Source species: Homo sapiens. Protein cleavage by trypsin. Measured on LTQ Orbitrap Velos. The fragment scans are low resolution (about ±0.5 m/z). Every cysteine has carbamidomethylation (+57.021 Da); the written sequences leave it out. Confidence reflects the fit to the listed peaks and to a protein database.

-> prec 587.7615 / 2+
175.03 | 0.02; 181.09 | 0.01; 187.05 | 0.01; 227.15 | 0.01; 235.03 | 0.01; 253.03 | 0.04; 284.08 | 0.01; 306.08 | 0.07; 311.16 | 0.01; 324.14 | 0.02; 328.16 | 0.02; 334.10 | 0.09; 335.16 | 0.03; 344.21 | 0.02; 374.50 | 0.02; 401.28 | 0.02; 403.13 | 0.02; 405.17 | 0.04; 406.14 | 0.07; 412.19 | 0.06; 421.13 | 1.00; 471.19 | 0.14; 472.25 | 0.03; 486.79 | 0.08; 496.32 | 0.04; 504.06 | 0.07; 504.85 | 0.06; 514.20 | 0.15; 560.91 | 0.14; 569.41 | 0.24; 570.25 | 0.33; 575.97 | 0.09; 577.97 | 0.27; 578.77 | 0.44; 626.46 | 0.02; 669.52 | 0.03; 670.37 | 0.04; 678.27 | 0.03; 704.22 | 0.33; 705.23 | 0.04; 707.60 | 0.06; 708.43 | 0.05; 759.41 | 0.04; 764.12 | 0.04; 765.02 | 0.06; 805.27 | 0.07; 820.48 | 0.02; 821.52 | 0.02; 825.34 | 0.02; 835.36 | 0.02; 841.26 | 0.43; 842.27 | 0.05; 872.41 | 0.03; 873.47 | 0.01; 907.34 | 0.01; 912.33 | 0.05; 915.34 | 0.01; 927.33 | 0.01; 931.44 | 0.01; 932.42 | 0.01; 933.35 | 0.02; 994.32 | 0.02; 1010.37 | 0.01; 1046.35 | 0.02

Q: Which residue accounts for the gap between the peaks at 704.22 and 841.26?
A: Between the peaks lies a gap of 137.04, matching histidine (H), for which the residue mass is 137.06.

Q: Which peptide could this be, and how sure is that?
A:
  FWHDTCFR(+6): 98%

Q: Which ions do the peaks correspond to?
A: y5 at 704.22, y6 +H at 841.26, y6^2 at 421.13, y7^2 +W at 514.20, b2 +FW at 334.10, b3 +H at 471.19, a2 at 306.08, parent-H2O^2 at 578.77, b3 isotope at 472.25, y5 isotope at 705.23, y6 isotope at 842.27

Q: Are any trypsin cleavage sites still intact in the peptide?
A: Zero.